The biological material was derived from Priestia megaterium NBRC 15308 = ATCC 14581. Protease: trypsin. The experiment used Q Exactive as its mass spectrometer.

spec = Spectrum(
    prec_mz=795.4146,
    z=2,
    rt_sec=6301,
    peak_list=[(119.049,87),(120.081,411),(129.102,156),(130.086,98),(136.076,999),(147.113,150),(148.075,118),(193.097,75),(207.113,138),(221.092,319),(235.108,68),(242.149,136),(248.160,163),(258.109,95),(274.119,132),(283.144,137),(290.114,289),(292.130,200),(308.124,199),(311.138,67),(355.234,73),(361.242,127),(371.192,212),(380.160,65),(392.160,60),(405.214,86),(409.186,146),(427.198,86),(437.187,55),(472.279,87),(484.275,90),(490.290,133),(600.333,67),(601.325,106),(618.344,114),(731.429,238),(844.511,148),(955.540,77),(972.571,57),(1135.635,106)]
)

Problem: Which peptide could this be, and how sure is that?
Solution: YGSFYQLIQELTK
Confidence: 0.99

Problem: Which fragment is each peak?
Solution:
* 147.113 = y1
* 248.160 = y2
* 361.242 = y3
* 490.290 = y4
* 618.344 = y5
* 731.429 = y6
* 844.511 = y7
* 972.571 = y8
* 1135.635 = y9
* 221.092 = b2
* 308.124 = b3
* 129.102 = y1-H2O
* 130.086 = y1-NH3
* 472.279 = y4-H2O
* 600.333 = y5-H2O
* 955.540 = y8-NH3
* 290.114 = b3-H2O
* 193.097 = a2
* 207.113 = int. SF-CO
* 235.108 = int. SF
* 242.149 = int. QL
* 258.109 = int. QE
* 283.144 = int. FY-CO
* 292.130 = int. YQ
* 311.138 = int. FY
* 355.234 = int. QLI
* 371.192 = int. IQE
* 405.214 = int. YQL
* 484.275 = int. LIQE
* 120.081 = imm. F
* 136.076 = imm. Y

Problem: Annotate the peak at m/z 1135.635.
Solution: m/z: 1135.635 | Ion: y9 | Description: the last 9 residues (YQLIQELTK), charge 1+

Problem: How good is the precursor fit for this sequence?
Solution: The theoretical m/z is 795.4141, which gives an error of +0.6 ppm.

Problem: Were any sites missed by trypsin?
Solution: None present.